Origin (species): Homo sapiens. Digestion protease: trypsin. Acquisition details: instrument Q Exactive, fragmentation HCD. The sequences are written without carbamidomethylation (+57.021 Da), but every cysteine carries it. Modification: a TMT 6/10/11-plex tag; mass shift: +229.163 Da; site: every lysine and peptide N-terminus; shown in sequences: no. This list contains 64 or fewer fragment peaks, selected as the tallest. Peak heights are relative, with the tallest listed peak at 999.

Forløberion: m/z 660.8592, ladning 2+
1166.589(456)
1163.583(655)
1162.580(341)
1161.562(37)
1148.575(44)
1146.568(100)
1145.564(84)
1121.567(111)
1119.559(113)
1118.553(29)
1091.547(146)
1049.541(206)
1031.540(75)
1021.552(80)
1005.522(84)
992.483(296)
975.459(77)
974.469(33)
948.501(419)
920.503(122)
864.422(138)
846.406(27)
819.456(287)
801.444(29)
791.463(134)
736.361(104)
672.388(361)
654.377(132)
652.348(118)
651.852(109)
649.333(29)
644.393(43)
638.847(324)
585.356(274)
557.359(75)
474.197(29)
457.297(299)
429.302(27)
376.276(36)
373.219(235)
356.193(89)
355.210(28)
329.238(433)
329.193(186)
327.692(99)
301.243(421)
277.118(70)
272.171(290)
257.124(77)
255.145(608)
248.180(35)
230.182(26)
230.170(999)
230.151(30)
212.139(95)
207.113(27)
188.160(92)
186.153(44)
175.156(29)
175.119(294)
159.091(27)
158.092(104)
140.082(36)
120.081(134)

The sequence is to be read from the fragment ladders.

Precursor m/z 660.8592 at 2+ works out to 1319.704 Da neutral mass.

Stepping through the y ions from the C-terminus, beginning from water plus a proton (19.018):
y1 175.119: +156.101 = R
y2 272.171: +97.052 = P
y3 373.219: +101.048 = T
y5 649.333: +276.114 = a gap (could be E + F, in either order)
y6 736.361: +87.028 = S
y7 864.422: +128.061 = Q
y8 992.483: +128.061 = Q
Taking the last y ion from MH+ leaves 328.23 = V with the terminal +229.16

The b ladder begins at 1.007 (a proton) and is read from the N-terminus:
b1 329.238: +328.231 = V with the terminal +229.16
b2 457.297: +128.059 = Q
b3 585.356: +128.059 = Q
b4 672.388: +87.032 = S
b5 819.456: +147.068 = F
b6 948.501: +129.045 = E
b7 1049.541: +101.040 = T
The last b ion falls 253.16 short of MH+ minus water, which corresponds to a gap (could be P + R, in either order)

The matched peptide reads VQQSFETPR and has a calculated mass of 1319.704 Da.

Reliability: very strong, 99%
Explained peaks:
- 230.17: cleaved tag
- 255.15: y2-NH3
- 329.24: b1
- 301.24: a1
- 948.50: b6
- 672.39: b4
- 457.30: b2
- 992.48: y8
- 175.12: y1
- 272.17: y2
- 819.46: b5
- 585.36: b3
- 373.22: y3
- 1049.54: b7
- 864.42: y7
- 120.08: Imm-F
- 791.46: a5
- 654.38: b4-H2O
- 920.50: a6
- 652.35: p-NH3(2+)
- 651.85: p-H2O(2+)
- 736.36: y6
- 158.09: y1-NH3
- 356.19: y3-NH3
- 1021.55: a7
- 257.12: internal-QQ
- 975.46: y8-NH3
- 557.36: a3
- 1031.54: b7-H2O
- 277.12: internal-FE
- 644.39: a4
- 974.47: y8-H2O
- 801.44: b5-H2O
- 649.33: y5
- 355.21: y3-H2O
- 846.41: y7-H2O
- 429.30: a2